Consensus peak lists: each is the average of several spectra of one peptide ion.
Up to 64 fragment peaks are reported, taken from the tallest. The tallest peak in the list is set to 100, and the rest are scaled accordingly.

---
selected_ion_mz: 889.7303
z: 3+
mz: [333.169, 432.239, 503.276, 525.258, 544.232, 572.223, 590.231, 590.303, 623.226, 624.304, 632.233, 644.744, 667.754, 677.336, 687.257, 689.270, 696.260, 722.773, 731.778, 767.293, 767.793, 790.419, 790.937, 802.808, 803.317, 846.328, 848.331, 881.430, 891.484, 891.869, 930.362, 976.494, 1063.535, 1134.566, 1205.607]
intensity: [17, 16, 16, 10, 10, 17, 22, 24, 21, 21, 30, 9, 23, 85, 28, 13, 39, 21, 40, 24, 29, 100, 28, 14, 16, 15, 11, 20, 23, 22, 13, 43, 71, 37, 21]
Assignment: DGTGTGTGGGSEGGDGAGAAASWLSSAVGEK
Estimated confidence: 90%
Could also be: nothing close
Share of listed intensity explained: 51%
Peak identities: 790.419: y(8), 677.336: y(7), 1063.535: y(10), 976.494: y(9), 1134.566: y(11), 590.303: y(6), 590.231: b(7), 1205.607: y(12), 572.223: b(7)-18, 333.169: y(3), 503.276: y(5), 432.239: y(4), 848.331: b(11)

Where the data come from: The analysed material came from Zea mays. The technique used to fragment the peptides was CID.